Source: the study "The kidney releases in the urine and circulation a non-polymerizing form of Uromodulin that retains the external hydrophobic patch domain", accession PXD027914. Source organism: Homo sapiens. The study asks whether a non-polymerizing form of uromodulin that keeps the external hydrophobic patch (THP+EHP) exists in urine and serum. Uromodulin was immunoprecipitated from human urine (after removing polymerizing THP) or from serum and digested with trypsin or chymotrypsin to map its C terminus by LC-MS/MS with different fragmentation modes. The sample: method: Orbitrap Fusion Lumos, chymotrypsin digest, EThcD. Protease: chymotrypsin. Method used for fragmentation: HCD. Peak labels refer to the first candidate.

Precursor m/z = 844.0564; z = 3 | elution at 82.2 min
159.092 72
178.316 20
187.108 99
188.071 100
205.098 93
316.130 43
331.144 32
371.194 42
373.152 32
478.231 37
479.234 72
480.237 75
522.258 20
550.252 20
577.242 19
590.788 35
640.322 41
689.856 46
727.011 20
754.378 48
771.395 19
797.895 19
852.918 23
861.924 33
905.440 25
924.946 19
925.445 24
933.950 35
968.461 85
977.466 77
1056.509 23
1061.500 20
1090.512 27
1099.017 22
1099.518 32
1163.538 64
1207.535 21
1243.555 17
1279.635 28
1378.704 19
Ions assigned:
m/z 205.098: y1
m/z 577.242: y4
m/z 771.395: b7
m/z 522.258: b10++
m/z 590.788: b11++
m/z 1279.635: b12
m/z 640.322: b12++
m/z 1378.704: b13
m/z 689.856: b13++
m/z 754.378: b14++
m/z 797.895: b15++
m/z 861.924: b16++
m/z 905.440: b17++
m/z 933.950: b18++
m/z 977.466: b19++
m/z 1099.017: b21++
m/z 1163.538: b22++
m/z 316.130: y2-H2O
m/z 373.152: y3-H2O
m/z 852.918: b16-H2O++
m/z 924.946: b18-H2O++
m/z 968.461: b19-H2O++
m/z 1061.500: b20-H2O++
m/z 1090.512: b21-NH3++
m/z 159.092: W immonium
m/z 925.445: b18-H2O++ isotope
m/z 1099.518: b21++ isotope
Best candidate: C[Carbamidomethyl]ARGNVLGNTHVVESQSGSWGEW, 99%
Formula: C107H160N34O36S
Error: +0.7 ppm
Share of listed intensity explained: 64%
Backbone bonds with an ion: 13 of 22
Species: Homo sapiens
Termini: one end was not made by the enzyme
Order taken from the database: C1-L7, G8-T10, W20-G21